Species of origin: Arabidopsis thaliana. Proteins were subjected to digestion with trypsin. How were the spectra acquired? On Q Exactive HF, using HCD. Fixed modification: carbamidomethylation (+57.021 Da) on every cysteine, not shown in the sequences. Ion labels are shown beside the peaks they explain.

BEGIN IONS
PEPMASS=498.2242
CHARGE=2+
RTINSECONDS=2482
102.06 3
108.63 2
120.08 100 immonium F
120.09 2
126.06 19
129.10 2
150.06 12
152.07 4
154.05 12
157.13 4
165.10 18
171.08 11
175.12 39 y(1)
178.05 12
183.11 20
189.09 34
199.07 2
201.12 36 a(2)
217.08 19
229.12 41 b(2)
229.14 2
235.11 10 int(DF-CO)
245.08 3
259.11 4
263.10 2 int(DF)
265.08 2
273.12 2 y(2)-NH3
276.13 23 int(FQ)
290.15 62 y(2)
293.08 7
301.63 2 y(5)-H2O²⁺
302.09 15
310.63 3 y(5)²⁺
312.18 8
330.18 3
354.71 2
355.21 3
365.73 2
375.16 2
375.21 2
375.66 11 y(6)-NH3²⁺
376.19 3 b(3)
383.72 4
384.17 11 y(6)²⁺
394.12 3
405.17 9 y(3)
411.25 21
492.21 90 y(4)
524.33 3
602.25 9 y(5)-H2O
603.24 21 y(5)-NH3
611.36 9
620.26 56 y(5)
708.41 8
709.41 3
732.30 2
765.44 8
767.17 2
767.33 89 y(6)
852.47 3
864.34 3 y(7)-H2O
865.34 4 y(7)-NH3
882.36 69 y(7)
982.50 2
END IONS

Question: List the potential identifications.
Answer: LDFQSDDR
Confidence in the match: very high

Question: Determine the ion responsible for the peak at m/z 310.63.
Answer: Ion y(5)²⁺ is the peak at m/z 310.63: the last 5 residues (QSDDR), charge 2+.